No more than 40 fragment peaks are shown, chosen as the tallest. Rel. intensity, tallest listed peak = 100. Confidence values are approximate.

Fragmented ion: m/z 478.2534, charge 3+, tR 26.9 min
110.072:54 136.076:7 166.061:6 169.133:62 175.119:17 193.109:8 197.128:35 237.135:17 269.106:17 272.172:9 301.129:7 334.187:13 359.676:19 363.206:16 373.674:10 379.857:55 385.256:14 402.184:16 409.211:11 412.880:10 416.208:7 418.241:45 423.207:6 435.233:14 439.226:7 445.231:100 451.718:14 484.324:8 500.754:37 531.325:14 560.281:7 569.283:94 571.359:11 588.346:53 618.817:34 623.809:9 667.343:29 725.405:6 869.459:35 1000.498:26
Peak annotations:
445.231	y(13)^3
569.283	y(11)^2
169.133	a(2)
379.857	y(11)^3
110.072	immonium H
588.346	y(6)
418.241	y(4)
500.754	y(10)^2
197.128	b(2)
869.459	y(9)
618.817	y(12)^2
667.343	y(13)^2
1000.498	y(10)
269.106	HM internal
237.135	VH internal
175.119	y(1)
363.206	y(7)^2
531.325	y(5)
435.233	y(9)^2
451.718	b(9)^2
334.187	PVH internal
412.880	y(12)^3
560.281	y(11)-H2O^2
423.207	b(8)^2
725.405	y(7)
Candidate sequences:
#1 VPVHMGSHGIGVSR (prob. 99%)
Modifications: none | Elemental formula: C61H101N21O17S | Calculated monoisotopic mass: 1431.7405 Da | Explained intensity: 84% | Bonds covered: 10 of 13 | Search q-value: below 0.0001 | From protein: Proline--tRNA ligase (proS, A1B1L0) | Location: 310-323 | Protein's organism: Paracoccus denitrificans | Stretches of unproven order: G6-S7, G11-S13

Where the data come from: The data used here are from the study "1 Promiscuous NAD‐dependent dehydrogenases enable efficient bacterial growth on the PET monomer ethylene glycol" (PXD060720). This one is from Paracoccus denitrificans SD1. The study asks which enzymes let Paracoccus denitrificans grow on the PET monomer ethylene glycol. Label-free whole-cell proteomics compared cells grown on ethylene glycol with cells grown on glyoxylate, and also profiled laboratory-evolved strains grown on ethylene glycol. Sample conditions: material: cells. Enzyme: trypsin. Mass spectrometer: Orbitrap Exploris 480. Fragmentation method: HCD.